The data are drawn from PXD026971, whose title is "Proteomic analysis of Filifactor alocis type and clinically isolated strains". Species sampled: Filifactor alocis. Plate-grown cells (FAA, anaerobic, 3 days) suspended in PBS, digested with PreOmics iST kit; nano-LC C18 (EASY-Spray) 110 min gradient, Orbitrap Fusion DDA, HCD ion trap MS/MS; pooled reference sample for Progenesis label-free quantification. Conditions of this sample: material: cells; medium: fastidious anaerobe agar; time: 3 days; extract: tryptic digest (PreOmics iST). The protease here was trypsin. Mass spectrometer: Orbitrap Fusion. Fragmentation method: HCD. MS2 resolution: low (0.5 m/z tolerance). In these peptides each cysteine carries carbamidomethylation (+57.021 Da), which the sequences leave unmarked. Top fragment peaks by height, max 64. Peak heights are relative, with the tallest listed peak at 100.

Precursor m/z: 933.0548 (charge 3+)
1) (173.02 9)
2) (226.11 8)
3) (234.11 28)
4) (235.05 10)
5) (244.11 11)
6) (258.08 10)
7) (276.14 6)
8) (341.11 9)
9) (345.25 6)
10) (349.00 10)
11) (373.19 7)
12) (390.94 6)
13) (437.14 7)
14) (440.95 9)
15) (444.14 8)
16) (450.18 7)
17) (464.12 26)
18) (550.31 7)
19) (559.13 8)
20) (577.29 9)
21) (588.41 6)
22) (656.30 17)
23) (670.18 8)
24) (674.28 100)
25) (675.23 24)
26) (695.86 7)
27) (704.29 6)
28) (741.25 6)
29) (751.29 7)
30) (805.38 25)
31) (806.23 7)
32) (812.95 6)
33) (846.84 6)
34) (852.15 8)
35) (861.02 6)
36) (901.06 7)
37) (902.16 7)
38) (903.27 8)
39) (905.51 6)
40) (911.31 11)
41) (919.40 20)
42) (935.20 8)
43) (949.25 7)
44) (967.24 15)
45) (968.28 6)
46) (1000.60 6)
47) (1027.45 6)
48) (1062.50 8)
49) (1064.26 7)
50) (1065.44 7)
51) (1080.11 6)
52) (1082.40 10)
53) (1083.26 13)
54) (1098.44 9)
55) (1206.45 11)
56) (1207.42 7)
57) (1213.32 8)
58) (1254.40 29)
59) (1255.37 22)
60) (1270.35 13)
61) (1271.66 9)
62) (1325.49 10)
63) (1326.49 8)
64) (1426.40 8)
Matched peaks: y2 +SK (234.11), y3 +D (349.00), y4 +D (464.12), y5 +I (577.29), y6 +P (674.28), y7 +M (805.38), y8 +N (919.40), y9 +Y (1082.40), y11 +GD (1254.40), y12 +A (1325.49), b3 +GVS (244.11), b8 (751.29), b9 +T (852.15), b10 +D (967.24), b20++ (1062.50), y5-H2O (559.13), y6-H2O (656.30), b3-H2O (226.11), b4-H2O (373.19), b10-H2O (949.25), a5 (450.18), y6 13C (675.23), y7 13C (806.23), b10 13C (968.28), y11 13C (1255.37), y12 13C (1326.49)
Top hit: GVSM[+15.9949]SDGTTDFQETAGDYNMPIDDSK 99%
Modified residues: oxidation on M4 | Elemental formula: C114H173N29O49S2 | Monoisotopic mass: 2796.1378 Da | Mass error: +1.7 ppm | Bond coverage: 14 of 25 | Measured neutral mass: 2796.143 Da